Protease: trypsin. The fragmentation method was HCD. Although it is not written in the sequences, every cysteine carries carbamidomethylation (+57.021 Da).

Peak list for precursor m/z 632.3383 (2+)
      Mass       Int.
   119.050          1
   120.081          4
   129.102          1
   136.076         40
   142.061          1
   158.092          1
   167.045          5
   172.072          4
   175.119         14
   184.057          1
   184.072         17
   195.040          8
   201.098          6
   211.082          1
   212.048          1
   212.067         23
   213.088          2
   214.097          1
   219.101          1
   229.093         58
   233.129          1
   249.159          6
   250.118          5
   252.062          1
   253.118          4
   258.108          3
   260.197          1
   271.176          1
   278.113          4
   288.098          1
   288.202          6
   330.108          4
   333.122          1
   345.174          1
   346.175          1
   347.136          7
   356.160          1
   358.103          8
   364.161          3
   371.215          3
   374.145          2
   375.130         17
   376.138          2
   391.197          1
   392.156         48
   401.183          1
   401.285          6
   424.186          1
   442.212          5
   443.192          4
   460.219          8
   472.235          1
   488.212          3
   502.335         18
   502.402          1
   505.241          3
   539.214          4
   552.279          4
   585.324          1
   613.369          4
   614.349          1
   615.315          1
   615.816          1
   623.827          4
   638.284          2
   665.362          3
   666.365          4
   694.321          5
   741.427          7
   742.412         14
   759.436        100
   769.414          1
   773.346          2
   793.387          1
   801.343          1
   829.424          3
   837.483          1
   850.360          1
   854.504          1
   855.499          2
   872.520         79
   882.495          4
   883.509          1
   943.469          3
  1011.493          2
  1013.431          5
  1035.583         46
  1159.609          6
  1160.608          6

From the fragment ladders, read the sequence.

For precursor m/z 632.3383 and charge 2+: neutral mass 1262.662 Da.

Reading from the C-terminal end, the y series starts at water plus a proton (19.018):
y1 175.119: +156.101 = R
y2 288.202: +113.083 = L/I
y3 401.285: +113.083 = L/I
y4 502.335: +101.050 = T
y6 759.436: +257.101 = perhaps A + W, or C(+57.02) + P, or E + Q (order unknown)
y7 872.520: +113.084 = L/I
y8 1035.583: +163.063 = Y
Spacing between the final y ion and MH+: 228.09 = perhaps M + P, or N + N (order unknown)

b ions read from the N-terminal end; the starting point is a proton (1.007):
b2 229.093: +228.086 = perhaps M + P, or N + N (order unknown)
b3 392.156: +163.063 = Y
b4 505.241: +113.085 = L/I

What the steps support is {228.086}YL{257.101}TLLR; they leave the rest open. Each L may be isoleucine.

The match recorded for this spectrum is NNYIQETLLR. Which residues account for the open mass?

The gap of 228.086 is NN, calculated 228.086.
The gap of 257.101 is QE, calculated 257.101.
Its calculated mass is 1262.662 Da, and the precursor gives 1262.662.

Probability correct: 0.99
Annotated peaks:
759.436 y6
872.520 y7
229.093 b2
392.156 b3
1035.583 y8
136.076 imm. Y
212.067 b2-17
502.335 y4
375.130 b3-17
175.119 y1
742.412 y6-17
741.427 y6-18
288.202 y2
401.285 y3
201.098 a2
250.118 int NY-28
278.113 int NY
623.827 precursor-17^2
613.369 y5-18
364.161 a3
371.215 y6-18^2
505.241 b4
488.212 b4-17
258.108 int QE
374.145 b3-18
855.499 y7-17
271.176 y2-17
391.197 int NYI
854.504 y7-18
158.092 y1-17
211.082 b2-18
614.349 y5-17